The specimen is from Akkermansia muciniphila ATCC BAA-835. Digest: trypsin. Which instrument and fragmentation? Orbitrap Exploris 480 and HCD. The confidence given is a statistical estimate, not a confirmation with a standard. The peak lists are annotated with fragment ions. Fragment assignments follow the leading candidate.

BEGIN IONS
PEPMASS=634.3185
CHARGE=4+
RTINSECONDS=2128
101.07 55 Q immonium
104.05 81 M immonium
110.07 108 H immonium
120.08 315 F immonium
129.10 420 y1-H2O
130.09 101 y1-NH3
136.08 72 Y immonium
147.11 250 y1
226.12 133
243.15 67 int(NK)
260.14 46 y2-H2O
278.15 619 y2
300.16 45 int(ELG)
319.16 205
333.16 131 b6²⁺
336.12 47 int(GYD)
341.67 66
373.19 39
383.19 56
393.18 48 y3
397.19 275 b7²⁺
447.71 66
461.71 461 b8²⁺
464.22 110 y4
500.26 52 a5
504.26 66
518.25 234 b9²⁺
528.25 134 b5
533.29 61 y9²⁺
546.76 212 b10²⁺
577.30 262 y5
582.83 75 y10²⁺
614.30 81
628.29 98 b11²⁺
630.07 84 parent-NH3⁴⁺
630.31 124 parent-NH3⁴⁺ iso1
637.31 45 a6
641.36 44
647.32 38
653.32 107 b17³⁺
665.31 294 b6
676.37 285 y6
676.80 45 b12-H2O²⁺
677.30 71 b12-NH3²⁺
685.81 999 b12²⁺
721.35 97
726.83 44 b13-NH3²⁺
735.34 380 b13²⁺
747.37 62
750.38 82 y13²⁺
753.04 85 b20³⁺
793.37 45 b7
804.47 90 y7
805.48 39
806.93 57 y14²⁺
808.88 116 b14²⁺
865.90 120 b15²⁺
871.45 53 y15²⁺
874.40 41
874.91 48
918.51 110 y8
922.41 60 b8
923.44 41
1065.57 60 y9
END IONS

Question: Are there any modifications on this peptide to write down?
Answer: No.

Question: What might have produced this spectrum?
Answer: GRENAHQELGYDVFNKVIADMK
Confidence: 99%

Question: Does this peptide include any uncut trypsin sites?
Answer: 2; cleavage was missed after R2 and K16.

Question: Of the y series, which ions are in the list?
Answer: y1, y2, y3, y4, y5, y6, y7, y8, y9, y10, y13, y14 and y15.

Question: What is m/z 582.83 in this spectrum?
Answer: The signal at m/z 582.83 corresponds to y10²⁺, namely the last 10 residues (VFNKVIADMK), charge 2+.